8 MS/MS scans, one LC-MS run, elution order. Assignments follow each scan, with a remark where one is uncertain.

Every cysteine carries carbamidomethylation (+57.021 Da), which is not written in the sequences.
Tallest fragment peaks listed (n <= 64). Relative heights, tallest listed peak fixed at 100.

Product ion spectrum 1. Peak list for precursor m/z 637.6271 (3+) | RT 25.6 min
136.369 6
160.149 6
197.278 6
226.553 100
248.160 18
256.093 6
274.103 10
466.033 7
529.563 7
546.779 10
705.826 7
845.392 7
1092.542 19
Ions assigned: 248.160 = y2; 1092.542 = y11; 546.779 = y11²⁺; 705.826 = y14²⁺; 274.103 = b3; 256.093 = b3-H2O
Match: DGTINCGTPGPHGGNLDTK
Certainty: possible

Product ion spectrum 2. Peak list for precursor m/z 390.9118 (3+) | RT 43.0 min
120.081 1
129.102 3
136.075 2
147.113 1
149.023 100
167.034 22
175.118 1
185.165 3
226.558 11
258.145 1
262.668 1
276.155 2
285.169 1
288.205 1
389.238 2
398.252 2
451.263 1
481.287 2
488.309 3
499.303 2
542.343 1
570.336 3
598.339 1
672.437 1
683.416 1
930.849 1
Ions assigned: 147.113 = y1; 276.155 = y2; 389.238 = y3; 488.309 = y4; 672.437 = y6; 285.169 = b3; 398.252 = b4; 499.303 = b5; 570.336 = b6; 683.416 = b7; 129.102 = y1-H2O; 258.145 = y2-H2O; 481.287 = b5-H2O; 542.343 = a6
Match: RAGLTALVIEK
Certainty: probable
Intensity explained: 15%
Backbone bonds with an ion: 8 of 10

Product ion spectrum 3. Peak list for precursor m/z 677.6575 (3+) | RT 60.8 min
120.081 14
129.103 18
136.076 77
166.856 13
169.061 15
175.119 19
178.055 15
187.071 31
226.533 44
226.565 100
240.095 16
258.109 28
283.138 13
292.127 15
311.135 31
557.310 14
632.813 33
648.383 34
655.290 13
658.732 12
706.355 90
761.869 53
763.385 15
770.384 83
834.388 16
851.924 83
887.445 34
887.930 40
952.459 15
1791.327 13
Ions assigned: 175.119 = y1; 648.383 = y6; 632.813 = y11²⁺; 706.355 = y12²⁺; 770.384 = y13²⁺; 851.924 = y14²⁺; 887.445 = y15²⁺; 187.071 = b2; 258.109 = b3; 761.869 = y13-NH3²⁺; 169.061 = b2-H2O; 240.095 = b3-H2O; 311.135 = b4-H2O; 292.127 = internal YQ; 120.081 = imm F; 136.076 = imm Y
Match: EGAAYQFTERDDFGVVAR
Certainty: probable
Intensity explained: 66%
Backbone bonds with an ion: 8 of 17

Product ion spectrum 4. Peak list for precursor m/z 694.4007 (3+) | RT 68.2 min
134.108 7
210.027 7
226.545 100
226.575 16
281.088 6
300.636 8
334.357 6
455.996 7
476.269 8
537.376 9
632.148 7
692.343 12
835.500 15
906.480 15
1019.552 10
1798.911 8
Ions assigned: 476.269 = y4; 692.343 = y6; 906.480 = y8; 1019.552 = y9; 537.376 = b5; 835.500 = b8
Match: KPVVLPSNVQLTITDSEIK
Certainty: probable
Intensity explained: 29%
Backbone bonds with an ion: 6 of 18

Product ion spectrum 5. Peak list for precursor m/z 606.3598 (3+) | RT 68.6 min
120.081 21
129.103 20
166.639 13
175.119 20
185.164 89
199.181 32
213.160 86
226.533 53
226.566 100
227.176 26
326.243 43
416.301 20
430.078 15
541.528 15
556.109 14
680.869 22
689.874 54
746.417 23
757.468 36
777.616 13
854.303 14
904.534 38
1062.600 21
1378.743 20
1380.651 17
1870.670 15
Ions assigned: 175.119 = y1; 416.301 = y3; 757.468 = y7; 904.534 = y8; 1062.600 = y10; 1378.743 = y14; 689.874 = y14²⁺; 746.417 = y15²⁺; 213.160 = b2; 326.243 = b3; 680.869 = y14-H2O²⁺; 185.164 = a2; 199.181 = internal LL-CO; 227.176 = internal LL; 120.081 = imm F
Match: VLLITGGTGTFGNAVLKR
Certainty: probable
Intensity explained: 65%
Backbone bonds with an ion: 8 of 17

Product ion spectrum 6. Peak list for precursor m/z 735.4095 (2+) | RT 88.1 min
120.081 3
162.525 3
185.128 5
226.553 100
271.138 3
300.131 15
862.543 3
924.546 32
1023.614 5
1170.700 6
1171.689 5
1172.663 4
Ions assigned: 924.546 = y8; 1023.614 = y9; 1170.700 = y10; 300.131 = b3; 120.081 = imm F
Match: NGQFVPLTDLIRP
Certainty: probable
Intensity explained: 33%
Backbone bonds with an ion: 3 of 12

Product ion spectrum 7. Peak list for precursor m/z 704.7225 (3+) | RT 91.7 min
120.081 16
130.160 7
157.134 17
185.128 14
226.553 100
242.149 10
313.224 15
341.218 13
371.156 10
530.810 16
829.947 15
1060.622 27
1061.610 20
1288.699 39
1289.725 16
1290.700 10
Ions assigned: 1060.622 = y9; 530.810 = y9²⁺; 1288.699 = y11; 185.128 = b2; 242.149 = b3; 341.218 = b4; 157.134 = a2; 313.224 = a4; 371.156 = internal PDGT; 120.081 = imm F
Match: AIGVLPDGTPMPSIFEIAKR
Certainty: probable
Intensity explained: 51%
Backbone bonds with an ion: 5 of 19

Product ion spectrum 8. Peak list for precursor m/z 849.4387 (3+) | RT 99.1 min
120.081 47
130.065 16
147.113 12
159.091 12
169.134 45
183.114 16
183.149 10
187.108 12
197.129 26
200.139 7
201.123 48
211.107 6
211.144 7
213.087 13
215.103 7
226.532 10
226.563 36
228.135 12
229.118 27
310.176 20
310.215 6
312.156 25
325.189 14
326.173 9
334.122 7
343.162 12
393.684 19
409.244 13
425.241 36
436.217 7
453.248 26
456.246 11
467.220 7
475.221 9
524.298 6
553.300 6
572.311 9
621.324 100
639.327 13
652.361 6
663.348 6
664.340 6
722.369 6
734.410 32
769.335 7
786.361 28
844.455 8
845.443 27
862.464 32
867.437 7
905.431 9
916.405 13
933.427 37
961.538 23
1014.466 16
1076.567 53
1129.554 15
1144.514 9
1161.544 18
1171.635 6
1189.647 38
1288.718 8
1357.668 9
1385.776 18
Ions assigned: 147.113 = y1; 310.176 = y2; 409.244 = y3; 621.324 = y5; 734.410 = y6; 862.464 = y7; 961.538 = y8; 1076.567 = y9; 1189.647 = y10; 1288.718 = y11; 1385.776 = y12; 229.118 = b2; 326.173 = b3; 553.300 = b5; 867.437 = b7; 1014.466 = b8; 1161.544 = b9; 1357.668 = b11; 844.455 = y7-H2O; 845.443 = y7-NH3; 1171.635 = y10-H2O; 211.107 = b2-H2O; 663.348 = b6-H2O; 664.340 = b6-NH3; 1144.514 = b9-NH3; 201.123 = a2; 169.134 = internal VP-CO; 183.149 = internal PL-CO; 187.108 = internal DV-CO; 197.129 = internal VP; 200.139 = internal LN-CO; 211.144 = internal PL; 213.087 = internal PD; 215.103 = internal DV; 228.135 = internal LN; 310.215 = internal VPL; 312.156 = internal PDV; 325.189 = internal PLN; 334.122 = internal WM[+15.9949]; 343.162 = internal DVQ; 425.241 = internal PVID; 453.248 = internal PLNQ; 456.246 = internal IDVQ; 475.221 = internal PDVY; 639.327 = internal PLNQW; 786.361 = internal PLNQWM[+15.9949]; 120.081 = imm F; 159.091 = imm W
Match: EVPLNQWM[+15.9949]FPVIDVQLPDVYK
Certainty: confident
Intensity explained: 81%
Backbone bonds with an ion: 16 of 20

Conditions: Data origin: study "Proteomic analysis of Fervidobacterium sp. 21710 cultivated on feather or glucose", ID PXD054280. The study asks which enzymes the thermophilic anaerobic bacterium Fervidobacterium sp. 21710 uses to degrade chicken feather keratin. Cells were grown with feather or glucose as sole carbon source, and both the cellular proteome and the exoproteome were analysed by label-free shotgun proteomics and compared between feather and glucose cultures. Sample conditions: organism: Fervidobacterium sp; strain: DSM 21710; genome: CP126500. Protein cleavage by trypsin. Spectrometer: Orbitrap Exploris 480.